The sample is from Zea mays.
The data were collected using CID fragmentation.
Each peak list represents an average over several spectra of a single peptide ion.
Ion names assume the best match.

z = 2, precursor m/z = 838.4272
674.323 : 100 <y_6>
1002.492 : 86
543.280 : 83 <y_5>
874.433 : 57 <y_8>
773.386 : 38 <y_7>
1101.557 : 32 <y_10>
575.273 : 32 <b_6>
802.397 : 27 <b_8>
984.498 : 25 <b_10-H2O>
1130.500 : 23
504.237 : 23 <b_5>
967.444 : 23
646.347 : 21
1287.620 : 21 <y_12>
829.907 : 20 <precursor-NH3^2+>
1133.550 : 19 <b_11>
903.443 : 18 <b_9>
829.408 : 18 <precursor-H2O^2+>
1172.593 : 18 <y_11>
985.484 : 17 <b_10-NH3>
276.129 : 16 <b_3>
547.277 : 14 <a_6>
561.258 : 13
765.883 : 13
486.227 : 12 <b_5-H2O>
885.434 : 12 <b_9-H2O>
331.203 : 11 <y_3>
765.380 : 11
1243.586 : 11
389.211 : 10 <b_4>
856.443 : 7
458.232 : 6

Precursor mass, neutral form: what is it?
The m/z less the proton mass (1.00728), all multiplied by 2, is 1674.840 Da.

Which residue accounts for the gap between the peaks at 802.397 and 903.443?
Taking the difference yields 101.046, in agreement with threonine (T), residue mass 101.048.

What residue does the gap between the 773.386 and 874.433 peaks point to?
The gap amounts to 101.047; the matching residue is threonine (T) at residue mass 101.048.

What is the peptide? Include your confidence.
FGALDAVQTVMPDVGR 99%

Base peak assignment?
m/z 674.323 is identified as y_6, representing the last 6 residues (MPDVGR), charge 1+.

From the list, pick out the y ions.
y3, y5, y6, y7, y8, y10, y11 and y12.

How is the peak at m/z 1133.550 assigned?
For m/z 1133.550, the assignment is b_11: the first 11 residues (FGALDAVQTVM), charge 1+.

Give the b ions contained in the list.
b3, b4, b5, b6, b8, b9 and b11.